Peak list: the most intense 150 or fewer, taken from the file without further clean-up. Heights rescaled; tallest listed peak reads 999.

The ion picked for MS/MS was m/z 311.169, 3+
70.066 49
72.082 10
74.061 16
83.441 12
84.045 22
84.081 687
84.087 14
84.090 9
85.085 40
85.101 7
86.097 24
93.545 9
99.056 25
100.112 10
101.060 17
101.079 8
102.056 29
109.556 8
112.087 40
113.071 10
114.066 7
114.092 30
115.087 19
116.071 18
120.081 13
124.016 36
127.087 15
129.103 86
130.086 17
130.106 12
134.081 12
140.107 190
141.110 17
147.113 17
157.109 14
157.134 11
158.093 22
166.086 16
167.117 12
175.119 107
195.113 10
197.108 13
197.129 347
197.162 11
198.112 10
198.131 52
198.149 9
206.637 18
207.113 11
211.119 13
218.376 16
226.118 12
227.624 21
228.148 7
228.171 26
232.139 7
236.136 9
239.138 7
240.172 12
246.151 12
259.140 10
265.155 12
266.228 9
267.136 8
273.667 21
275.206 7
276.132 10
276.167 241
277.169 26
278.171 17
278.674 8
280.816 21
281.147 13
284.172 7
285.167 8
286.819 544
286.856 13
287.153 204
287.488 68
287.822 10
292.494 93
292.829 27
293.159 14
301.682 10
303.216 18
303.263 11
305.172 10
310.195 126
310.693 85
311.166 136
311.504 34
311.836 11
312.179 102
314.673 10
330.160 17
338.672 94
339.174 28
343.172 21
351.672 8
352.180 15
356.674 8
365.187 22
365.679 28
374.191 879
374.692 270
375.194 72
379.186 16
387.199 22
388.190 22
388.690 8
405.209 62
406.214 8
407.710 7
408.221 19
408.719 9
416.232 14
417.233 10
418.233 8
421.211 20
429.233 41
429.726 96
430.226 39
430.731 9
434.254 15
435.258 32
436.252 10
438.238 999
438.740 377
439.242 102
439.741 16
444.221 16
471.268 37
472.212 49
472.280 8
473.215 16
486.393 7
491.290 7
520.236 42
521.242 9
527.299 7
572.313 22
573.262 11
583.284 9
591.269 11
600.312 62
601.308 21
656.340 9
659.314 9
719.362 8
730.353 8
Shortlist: {"K[Propionyl]ARDETR": "85%", "other": "15%"}
Calculated monoisotopic mass: 930.4883 Da; Matched intensity: 28%; Cleavages seen: 6 of 6; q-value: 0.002; Protein match: Melanoma-associated antigen B2 (MAGEB2, O15479); Residues: 17-23; Order not fixed by the main ion series: none
Ion assignments: 74.061 (T immonium); 84.045 (E-H2O immonium); 102.056 (E immonium); 112.087 (R-NH3 immonium); 157.109 (y1-H2O); 157.134 (a1); 158.093 (y1-NH3); 175.119 (y1); 206.637 (b3 2+); 226.118 (y5 3+); 228.171 (a2); 239.138 (b2-NH3); 259.140 (y2-NH3); 276.167 (y2); 277.169 (y2 iso1); 330.160 (y5-NH3 2+); 338.672 (y5 2+); 339.174 (y5 2+ iso1); 343.172 (int. ARD); 365.187 (y6-H2O 2+); 365.679 (y6-NH3 2+); 374.191 (y6 2+); 374.692 (y6 2+ iso1); 375.194 (y6 2+ iso2); 387.199 (y3-H2O); 405.209 (y3); 406.214 (y3 iso1); 472.212 (int. ARDE); 473.215 (int. ARDE iso1); 520.236 (y4); 521.242 (y4 iso1); 527.299 (b4); 656.340 (b5); 659.314 (y5-NH3); 730.353 (y6-NH3)

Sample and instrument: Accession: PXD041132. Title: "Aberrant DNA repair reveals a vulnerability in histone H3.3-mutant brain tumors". The sample originates from Homo sapiens. Sample details: strain: U2OS; material: cells (histone gel bands from total extract). Protease for the digest: trypsin. Spectra were recorded on Q Exactive HF using HCD fragmentation.